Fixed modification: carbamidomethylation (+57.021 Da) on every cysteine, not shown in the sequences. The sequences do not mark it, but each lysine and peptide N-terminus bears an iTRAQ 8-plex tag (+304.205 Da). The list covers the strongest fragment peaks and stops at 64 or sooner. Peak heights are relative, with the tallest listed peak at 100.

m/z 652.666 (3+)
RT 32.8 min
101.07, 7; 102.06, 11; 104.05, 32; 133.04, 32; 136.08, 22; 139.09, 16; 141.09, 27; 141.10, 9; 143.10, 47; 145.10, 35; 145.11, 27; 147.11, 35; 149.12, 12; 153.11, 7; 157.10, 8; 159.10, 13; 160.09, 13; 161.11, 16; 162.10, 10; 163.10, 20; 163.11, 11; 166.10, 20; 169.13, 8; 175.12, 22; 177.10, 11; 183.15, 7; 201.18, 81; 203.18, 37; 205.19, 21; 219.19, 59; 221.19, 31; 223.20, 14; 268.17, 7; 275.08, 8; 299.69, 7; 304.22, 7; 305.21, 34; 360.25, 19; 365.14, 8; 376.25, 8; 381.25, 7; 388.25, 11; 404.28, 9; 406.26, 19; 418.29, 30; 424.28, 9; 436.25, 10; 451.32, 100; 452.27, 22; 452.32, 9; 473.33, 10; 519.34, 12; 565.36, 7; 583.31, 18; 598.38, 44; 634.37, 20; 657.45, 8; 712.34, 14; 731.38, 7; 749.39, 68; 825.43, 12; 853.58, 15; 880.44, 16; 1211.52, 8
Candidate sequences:
1) TLDDMCGGGFFK	0.99
Chemical formula: C72[13C]14H134N20[15N]2O25S2 | Theoretical neutral mass: 1954.9742 Da | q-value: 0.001 | Source protein: Circadian clock oscillator protein KaiC (kaiC, B0JLH3) | Location: 270-281
Peak labels: immonium M at 104.05; immonium C(cam) at 133.04; int CGG at 275.08; y_2 2+ at 299.69; cleaved tag at 305.21; b_1 at 406.26; y_1 at 451.32; b_2 at 519.34; y_2 at 598.38; b_3 at 634.37; b_4-H2O at 731.38; b_4 at 749.39; b_5 at 880.44; b_9 at 1211.52

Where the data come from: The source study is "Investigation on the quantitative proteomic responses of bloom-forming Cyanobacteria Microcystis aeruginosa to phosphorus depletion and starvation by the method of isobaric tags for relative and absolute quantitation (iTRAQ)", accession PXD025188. organism=Microcystis aeruginosa. Recorded for this sample: strain: FACHB-905; material: cells; medium: BG-11 with varied phosphorus; time: 7 days; mixed conditions: phosphorus 5.4 mg/L (2 replicates), 0.054 mg/L (3 replicates), 0 mg/L (3 replicates); fraction: SCX fraction 6. Protease for the digest: trypsin. Instrument: Q Exactive HF, HCD.